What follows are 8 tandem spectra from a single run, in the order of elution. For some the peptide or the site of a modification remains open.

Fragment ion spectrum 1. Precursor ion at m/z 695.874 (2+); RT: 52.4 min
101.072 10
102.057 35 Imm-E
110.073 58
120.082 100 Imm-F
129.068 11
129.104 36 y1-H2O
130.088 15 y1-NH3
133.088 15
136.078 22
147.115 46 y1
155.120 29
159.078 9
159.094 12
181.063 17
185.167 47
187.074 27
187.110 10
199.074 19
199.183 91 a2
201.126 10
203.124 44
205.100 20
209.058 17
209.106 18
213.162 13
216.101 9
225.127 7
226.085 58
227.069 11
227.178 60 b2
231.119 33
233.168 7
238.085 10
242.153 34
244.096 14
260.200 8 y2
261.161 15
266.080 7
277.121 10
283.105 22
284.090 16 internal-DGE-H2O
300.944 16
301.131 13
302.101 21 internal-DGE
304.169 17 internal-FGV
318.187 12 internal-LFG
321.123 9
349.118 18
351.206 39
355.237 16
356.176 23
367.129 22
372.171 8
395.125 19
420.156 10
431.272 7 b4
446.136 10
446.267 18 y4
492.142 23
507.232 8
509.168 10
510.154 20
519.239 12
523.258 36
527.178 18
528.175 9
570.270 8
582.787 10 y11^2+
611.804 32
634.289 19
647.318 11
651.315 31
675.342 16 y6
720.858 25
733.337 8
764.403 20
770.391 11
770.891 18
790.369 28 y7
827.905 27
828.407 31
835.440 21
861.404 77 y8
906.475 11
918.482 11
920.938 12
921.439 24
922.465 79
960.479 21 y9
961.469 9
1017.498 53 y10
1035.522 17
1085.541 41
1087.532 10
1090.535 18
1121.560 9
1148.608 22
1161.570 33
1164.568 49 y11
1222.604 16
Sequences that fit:
1. LLFGVAN[Deamidated]NDGEIK (95%)

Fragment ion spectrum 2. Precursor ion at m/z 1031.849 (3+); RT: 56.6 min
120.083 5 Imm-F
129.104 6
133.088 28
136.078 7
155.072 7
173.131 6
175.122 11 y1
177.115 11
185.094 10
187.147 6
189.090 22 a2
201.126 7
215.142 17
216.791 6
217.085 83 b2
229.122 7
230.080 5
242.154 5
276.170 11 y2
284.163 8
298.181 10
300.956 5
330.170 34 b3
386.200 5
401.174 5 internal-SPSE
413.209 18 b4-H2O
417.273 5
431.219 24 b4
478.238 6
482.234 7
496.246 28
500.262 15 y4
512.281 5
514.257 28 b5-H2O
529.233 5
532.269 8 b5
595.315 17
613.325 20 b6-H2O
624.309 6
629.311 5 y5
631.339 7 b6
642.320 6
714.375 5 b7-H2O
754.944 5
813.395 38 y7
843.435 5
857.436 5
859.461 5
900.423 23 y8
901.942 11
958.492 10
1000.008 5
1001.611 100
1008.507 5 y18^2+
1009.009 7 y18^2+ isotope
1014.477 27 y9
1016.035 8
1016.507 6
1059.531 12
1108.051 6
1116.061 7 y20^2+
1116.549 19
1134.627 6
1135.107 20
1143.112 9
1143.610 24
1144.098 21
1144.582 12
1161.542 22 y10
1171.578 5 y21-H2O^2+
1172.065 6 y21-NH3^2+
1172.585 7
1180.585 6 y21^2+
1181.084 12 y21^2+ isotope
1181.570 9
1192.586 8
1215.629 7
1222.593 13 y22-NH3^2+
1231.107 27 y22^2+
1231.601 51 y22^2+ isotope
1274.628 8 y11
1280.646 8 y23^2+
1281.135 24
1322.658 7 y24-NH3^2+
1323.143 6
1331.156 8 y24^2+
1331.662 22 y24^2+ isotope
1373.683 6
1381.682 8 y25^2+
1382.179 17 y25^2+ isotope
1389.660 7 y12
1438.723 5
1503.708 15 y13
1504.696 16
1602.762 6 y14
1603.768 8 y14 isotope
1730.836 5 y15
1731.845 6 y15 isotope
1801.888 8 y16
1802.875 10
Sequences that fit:
1. SELTTVTENTTIAQVNDLFNSPSESHTR at M+2 (70%)
2. SELTTVTEN[Deamidated]TTIAQVNDLFNSPSESHTR at M+1 (15%)
3. SELTTVTENTTIAQVN[Deamidated]DLFNSPSESHTR at M+1 (10%)
Either deamidation, or the instrument picked a heavier isotope.

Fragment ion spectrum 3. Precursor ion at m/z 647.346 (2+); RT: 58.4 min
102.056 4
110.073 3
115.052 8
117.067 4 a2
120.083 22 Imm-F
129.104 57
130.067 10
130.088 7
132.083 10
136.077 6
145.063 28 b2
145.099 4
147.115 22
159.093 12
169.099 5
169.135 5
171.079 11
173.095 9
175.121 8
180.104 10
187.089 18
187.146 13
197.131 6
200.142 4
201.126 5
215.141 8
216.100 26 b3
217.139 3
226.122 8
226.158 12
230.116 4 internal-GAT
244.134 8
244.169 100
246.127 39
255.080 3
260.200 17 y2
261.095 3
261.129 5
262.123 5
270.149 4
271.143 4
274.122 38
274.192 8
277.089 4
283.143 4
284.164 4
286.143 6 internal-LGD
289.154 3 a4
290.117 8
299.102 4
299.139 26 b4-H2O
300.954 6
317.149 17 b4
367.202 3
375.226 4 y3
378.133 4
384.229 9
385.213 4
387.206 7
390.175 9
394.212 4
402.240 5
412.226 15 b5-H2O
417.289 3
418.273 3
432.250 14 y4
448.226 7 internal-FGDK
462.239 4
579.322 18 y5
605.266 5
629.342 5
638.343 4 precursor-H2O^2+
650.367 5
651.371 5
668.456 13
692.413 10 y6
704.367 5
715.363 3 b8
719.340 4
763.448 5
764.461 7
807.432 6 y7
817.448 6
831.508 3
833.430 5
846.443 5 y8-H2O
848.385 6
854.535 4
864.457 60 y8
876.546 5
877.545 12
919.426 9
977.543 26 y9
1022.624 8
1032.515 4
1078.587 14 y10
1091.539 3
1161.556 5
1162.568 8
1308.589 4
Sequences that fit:
1. SGATLGDIFGDKL (99%)

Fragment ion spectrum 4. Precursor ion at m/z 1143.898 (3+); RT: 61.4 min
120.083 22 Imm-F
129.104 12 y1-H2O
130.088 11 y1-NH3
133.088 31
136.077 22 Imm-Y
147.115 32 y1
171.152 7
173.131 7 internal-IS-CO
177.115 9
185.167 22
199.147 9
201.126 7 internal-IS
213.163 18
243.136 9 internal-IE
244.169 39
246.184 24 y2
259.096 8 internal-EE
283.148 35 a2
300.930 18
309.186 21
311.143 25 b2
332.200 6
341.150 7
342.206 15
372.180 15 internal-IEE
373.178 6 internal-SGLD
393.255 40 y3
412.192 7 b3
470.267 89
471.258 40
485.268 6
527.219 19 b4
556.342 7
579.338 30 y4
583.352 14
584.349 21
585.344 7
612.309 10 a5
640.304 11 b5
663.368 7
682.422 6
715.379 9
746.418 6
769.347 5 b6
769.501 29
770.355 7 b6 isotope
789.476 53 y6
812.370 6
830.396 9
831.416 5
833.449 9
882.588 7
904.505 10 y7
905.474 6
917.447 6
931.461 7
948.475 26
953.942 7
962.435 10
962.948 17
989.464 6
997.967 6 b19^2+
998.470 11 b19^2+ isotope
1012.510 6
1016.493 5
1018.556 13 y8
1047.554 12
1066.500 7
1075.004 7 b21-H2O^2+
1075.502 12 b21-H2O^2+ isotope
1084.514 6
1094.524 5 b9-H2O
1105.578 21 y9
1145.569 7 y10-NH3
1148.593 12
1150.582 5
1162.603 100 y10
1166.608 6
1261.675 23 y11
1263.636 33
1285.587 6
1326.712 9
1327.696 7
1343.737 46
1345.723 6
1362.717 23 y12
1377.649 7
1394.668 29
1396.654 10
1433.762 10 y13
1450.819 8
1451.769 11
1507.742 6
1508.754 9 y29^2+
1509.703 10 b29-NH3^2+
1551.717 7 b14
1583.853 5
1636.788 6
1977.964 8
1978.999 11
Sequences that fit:
1. YFTDIEETISHGSASGLDAATVGSNDPIWFVK at M+2 (99%)

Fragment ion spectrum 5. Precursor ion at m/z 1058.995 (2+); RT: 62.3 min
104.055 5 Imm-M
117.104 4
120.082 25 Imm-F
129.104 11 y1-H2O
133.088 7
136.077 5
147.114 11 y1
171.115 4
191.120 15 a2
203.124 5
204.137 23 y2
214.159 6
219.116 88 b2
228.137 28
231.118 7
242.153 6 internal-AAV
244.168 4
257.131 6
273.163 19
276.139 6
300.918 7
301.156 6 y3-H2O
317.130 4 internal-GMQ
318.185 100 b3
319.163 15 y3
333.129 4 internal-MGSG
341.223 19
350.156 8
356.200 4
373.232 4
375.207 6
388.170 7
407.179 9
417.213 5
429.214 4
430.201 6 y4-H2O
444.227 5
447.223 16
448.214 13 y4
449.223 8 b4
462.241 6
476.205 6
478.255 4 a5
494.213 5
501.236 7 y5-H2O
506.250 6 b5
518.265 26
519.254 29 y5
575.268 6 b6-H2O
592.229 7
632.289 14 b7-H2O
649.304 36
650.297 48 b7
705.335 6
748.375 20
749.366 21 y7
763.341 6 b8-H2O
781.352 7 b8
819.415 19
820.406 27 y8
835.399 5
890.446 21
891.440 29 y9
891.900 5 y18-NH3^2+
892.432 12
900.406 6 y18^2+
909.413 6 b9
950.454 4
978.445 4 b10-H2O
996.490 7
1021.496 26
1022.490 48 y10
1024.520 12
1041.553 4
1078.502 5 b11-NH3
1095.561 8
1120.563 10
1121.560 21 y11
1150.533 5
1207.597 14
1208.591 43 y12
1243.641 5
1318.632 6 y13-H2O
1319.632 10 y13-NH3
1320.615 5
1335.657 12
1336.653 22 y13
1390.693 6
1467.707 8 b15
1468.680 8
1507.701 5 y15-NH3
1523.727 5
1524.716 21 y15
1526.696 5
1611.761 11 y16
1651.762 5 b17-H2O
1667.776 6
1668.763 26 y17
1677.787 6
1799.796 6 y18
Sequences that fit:
1. FAVMGSGMQSVMAAVMAEN[Deamidated]GK (85%)
2. FAVMGSGMQ[Deamidated]SVMAAVMAENGK (10%)
These differ only in where the modification sits.

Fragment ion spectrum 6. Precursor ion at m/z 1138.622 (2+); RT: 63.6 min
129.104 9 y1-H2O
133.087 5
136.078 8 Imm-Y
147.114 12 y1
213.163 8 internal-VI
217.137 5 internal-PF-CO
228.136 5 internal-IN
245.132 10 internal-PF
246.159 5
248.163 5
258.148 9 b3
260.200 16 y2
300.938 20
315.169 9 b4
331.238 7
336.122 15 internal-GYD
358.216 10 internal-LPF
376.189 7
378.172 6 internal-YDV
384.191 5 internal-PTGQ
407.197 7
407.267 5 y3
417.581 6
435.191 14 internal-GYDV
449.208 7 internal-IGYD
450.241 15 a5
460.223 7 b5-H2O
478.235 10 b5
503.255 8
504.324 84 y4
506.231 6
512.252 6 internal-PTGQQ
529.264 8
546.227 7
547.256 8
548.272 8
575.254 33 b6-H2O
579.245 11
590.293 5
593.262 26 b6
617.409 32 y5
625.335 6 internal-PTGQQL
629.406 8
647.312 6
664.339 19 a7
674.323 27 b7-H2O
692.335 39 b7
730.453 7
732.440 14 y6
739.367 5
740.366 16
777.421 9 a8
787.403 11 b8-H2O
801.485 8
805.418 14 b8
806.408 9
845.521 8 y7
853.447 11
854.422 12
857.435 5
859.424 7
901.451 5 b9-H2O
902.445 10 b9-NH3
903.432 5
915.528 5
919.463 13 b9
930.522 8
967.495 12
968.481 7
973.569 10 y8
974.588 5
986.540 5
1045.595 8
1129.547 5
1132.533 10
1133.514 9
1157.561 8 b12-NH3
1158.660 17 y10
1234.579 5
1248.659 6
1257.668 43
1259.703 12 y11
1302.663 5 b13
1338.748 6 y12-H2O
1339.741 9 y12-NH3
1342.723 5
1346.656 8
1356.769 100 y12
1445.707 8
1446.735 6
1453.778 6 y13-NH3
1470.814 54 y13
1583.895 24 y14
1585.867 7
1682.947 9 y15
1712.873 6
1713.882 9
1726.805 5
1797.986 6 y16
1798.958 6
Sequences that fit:
1. SGIGYDVINPTGQQLDLPFLK at M+1 (99%)

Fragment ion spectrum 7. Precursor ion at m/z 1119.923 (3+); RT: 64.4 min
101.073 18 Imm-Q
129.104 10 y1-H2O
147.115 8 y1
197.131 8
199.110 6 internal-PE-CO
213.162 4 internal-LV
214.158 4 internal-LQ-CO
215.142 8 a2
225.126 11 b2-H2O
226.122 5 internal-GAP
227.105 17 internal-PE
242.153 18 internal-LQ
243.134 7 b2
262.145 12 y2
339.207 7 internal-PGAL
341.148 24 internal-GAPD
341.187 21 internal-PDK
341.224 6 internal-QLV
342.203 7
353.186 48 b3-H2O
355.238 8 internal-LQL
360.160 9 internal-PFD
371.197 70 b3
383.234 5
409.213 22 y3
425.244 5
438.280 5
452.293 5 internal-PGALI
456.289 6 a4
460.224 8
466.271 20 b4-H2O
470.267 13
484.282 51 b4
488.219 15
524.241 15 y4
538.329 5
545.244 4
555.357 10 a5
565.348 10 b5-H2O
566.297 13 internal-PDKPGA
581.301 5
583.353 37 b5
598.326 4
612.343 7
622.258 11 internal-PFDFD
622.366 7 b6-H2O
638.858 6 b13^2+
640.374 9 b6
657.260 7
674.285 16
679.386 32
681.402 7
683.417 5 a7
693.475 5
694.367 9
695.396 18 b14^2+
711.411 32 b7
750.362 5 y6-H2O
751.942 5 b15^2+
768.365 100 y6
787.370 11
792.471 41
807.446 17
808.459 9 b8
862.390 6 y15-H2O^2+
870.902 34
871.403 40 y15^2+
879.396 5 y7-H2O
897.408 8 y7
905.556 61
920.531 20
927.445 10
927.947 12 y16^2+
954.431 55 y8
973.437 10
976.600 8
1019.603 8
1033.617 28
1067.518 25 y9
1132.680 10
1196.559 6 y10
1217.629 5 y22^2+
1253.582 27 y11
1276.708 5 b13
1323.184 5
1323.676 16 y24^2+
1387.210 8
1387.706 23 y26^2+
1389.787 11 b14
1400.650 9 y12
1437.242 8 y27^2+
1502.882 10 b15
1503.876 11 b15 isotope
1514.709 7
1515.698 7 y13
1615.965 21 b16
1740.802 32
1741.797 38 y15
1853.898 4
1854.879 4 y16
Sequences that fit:
1. ELQLVGAPDKPGALILPEN[Deamidated]FGEIGEPFDFDK at M+1 (55%)
2. ELQLVGAPDKPGALILPENFGEIGEPFDFDK at M+2 (35%)
Either deamidation, or the instrument picked a heavier isotope.

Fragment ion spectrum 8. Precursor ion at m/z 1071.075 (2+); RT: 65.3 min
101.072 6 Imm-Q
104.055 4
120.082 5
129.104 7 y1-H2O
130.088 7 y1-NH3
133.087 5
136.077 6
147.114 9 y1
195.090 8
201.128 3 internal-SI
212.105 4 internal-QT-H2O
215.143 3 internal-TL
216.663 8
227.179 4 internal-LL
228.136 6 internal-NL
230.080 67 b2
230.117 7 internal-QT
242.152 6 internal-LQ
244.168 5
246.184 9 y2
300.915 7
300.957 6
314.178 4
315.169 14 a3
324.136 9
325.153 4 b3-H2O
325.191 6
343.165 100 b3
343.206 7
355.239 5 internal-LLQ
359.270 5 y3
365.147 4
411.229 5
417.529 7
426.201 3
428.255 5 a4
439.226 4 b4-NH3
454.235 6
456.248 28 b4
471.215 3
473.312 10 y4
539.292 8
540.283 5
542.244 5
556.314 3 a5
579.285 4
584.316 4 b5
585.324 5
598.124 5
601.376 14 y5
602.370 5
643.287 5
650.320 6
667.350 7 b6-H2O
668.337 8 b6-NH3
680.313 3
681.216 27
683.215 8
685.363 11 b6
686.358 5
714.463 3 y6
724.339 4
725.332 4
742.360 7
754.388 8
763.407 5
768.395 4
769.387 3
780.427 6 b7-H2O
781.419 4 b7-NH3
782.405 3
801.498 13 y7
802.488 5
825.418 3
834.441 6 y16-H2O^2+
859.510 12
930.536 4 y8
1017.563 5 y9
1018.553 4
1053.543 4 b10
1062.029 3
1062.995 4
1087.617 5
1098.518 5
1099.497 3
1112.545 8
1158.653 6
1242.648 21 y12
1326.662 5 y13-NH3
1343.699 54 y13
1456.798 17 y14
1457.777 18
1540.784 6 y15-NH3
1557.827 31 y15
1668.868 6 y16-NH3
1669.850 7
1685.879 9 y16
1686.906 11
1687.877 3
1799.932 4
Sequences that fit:
1. DNLLQTLTN[Ammonia-loss]GASESIQNLVK (70%)

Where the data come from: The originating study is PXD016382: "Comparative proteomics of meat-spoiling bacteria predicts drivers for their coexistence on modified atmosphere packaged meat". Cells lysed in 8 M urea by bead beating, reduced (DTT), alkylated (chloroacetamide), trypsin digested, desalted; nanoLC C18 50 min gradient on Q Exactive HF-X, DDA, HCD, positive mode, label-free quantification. Sample details: material: bacterial cells; medium: meat simulation medium; time: exponential growth phase. The proteins underwent trypsin digestion. Setup: Q Exactive HF-X, HCD.